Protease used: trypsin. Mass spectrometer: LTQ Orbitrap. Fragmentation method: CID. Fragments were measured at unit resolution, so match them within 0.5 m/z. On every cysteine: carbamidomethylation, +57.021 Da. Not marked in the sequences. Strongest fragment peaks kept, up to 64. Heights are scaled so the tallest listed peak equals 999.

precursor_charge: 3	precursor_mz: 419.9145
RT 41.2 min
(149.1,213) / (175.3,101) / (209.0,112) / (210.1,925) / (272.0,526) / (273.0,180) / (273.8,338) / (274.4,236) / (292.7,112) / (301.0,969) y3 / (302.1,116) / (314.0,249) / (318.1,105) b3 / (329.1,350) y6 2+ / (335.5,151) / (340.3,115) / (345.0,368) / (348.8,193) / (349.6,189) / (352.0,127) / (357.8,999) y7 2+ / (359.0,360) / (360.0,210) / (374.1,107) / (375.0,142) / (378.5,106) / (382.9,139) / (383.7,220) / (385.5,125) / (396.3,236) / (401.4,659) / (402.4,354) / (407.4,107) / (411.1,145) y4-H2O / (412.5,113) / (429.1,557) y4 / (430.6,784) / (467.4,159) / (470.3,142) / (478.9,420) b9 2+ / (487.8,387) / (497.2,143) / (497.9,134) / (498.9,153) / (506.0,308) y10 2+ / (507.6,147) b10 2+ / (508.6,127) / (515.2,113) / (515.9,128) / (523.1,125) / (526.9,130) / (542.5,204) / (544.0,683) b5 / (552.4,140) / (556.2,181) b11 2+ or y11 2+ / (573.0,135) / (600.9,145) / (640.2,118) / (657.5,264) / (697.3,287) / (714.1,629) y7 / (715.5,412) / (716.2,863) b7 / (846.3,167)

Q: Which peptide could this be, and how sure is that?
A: FVALLGDLQGPK
Certainty: 0.99